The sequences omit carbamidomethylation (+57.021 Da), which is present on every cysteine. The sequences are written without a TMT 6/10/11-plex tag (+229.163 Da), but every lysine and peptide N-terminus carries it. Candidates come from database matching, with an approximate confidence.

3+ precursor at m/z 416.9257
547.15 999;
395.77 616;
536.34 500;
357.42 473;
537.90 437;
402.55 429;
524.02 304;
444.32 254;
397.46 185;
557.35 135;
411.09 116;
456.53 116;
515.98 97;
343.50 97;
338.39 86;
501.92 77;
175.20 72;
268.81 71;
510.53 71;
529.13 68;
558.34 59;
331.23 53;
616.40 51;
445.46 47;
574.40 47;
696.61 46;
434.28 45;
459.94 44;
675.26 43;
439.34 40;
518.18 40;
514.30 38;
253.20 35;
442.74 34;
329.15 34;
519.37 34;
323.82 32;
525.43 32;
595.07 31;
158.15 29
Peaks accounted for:
mz,ion
175.20,y(1)
439.34,y(3)
536.34,y(4)
268.81,y(4)^2
459.94,y(7)^2
331.23,b(1)
444.32,b(2)
557.35,b(3)
357.42,b(4)^2
456.53,b(6)^2
537.90,b(7)^2
158.15,y(1)-17
338.39,y(5)-17^2 or y(2)
411.09,precursor-18^3
445.46,b(2) isotope
558.34,b(3) isotope
Likeliest peptide: TLIRPTYR [0.99]
Elemental formula: C54[13C]4H98N15[15N]O14
Calculated monoisotopic mass: 1247.7553 Da
Precursor mass error: -0.0 ppm
Intensity explained: 42%
Bond coverage: 7 of 7
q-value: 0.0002
Residues whose order the peaks leave open: none

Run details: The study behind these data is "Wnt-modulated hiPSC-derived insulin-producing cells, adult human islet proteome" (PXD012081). The sample is from Homo sapiens. The study tests whether modulating Wnt signalling (WNT3A, WNT4, WNT5A, WNT5B, WNT5A plus WNT5B, or the tankyrase inhibitor G007-LK) helps hiPSC-derived stage 7 insulin-producing cells mature toward adult human islets. Cells from three hiPSC lines at stages S6, S7 day 7, S7 day 14 and Wnt-modulated S7 cells, together with pooled adult human islets, were compared by TMT 11-plex global proteomics. Each LC-MS run is one basic-pH fraction of a multiplexed pool, so each run holds all conditions. Recorded for this sample: run type: fraction series; material: hiPSC-derived pancreatic endocrine cells and adult pancreatic islets (mixed in TMT pool); extract: basic pH reversed-phase peptide fraction. Proteolysis: trypsin. Acquisition: CID on Orbitrap Fusion. The fragment scans are low resolution (about ±0.5 m/z).